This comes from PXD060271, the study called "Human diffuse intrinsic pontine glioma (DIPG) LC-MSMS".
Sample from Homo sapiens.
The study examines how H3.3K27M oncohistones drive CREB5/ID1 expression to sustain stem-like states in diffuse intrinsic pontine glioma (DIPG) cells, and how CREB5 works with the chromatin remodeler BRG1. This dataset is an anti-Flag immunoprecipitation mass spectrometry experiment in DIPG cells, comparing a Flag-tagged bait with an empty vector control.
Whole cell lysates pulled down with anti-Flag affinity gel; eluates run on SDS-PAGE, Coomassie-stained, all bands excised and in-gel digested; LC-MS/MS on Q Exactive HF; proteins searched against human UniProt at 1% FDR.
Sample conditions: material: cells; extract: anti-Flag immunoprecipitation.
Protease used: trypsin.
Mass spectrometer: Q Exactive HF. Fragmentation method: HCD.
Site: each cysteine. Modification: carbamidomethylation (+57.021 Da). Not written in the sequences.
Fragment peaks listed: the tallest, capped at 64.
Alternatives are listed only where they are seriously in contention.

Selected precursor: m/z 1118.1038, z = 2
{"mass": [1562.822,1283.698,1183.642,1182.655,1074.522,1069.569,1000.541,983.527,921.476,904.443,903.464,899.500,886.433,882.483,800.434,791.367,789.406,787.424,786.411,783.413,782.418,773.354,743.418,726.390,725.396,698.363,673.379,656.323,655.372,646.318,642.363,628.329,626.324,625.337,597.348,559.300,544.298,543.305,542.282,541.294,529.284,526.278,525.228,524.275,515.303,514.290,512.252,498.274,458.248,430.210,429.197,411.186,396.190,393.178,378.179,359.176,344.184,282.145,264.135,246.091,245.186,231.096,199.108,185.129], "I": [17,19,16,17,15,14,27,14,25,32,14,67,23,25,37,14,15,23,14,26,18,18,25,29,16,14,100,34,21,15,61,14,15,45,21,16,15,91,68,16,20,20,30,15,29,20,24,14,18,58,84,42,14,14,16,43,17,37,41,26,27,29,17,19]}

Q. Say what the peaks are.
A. 245.186: y2 +IL; 673.379: y6; 787.424: y7 +N; 185.129: b2 +AI; 430.210: b4 +MN; 543.305: b5 +L; 642.363: b6 +V; 743.418: b7 +T; 800.434: b8 +G; 899.500: b9 +V; 1000.541: b10 +T; 1562.822: b15; 655.372: y6-H2O; 526.278: b5-NH3; 625.337: b6-NH3; 725.396: b7-H2O; 726.390: b7-NH3; 782.418: b8-H2O; 783.413: b8-NH3; 882.483: b9-NH3; 983.527: b10-NH3; 1069.569: b11-H2O; 1182.655: b12-H2O; 1183.642: b12-NH3; 1283.698: b13-H2O; 515.303: a5; 199.108: int PT; 231.096: int TE; 246.091: int MN; 344.184: int TEI; 359.176: int IMN; 429.197: int PTTE; 542.282: int PTTEI

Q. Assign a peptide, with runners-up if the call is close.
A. AIMNLVTGVTSLTFNPTTEIL
Probability correct: 0.99

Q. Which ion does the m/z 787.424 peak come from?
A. Identity of m/z 787.424: y7 - the last 7 residues (NPTTEIL), charge 1+.

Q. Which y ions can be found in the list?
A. y2, y6 and y7.